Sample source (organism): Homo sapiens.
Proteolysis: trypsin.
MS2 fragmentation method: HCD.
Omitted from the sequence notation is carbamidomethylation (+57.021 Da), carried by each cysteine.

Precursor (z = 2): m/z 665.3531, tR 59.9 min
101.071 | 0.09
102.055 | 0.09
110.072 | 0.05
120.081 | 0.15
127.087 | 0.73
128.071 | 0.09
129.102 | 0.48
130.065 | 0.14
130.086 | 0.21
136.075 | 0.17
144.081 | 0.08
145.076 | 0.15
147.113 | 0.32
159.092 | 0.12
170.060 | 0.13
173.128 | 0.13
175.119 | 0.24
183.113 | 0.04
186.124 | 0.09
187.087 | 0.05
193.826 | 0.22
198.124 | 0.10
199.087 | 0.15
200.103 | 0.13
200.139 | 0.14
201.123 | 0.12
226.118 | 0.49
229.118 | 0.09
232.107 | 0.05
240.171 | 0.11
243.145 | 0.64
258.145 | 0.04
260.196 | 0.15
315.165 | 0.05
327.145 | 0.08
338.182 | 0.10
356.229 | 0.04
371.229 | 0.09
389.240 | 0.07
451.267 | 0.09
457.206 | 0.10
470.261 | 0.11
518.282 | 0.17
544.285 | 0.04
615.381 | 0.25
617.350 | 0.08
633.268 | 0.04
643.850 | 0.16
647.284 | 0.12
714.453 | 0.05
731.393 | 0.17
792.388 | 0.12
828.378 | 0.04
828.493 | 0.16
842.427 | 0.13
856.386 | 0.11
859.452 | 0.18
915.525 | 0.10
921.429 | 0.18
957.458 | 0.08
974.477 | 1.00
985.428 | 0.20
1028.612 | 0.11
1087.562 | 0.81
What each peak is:
y1: 147.113
y2: 260.196
y3: 389.240
y4: 518.282
y5: 617.350
y6: 731.393
y7: 859.452
y8: 974.477
y9: 1087.562
y9++: 544.285
b2: 243.145
b3: 356.229
y1-H2O: 129.102
y1-NH3: 130.086
y3-H2O: 371.229
y7-NH3: 842.427
y8-NH3: 957.458
b2-NH3: 226.118
internal-ID-CO: 201.123
internal-ID: 229.118
internal-DQNV: 457.206
immonium Q: 101.071
immonium E: 102.055
What it could be: {"(+43.01)-AKIDQNVEELK": "98%"}
Mods: carbamylation on the N-terminus
Mass error: -1.5 ppm
Matched intensity: 51%
Backbone bonds with an ion: 9 of 10
Source protein: Apolipoprotein A-IV (APOA4, P06727)
Measured neutral mass: 1328.692 Da
Residues whose order the peaks leave open: A1-K2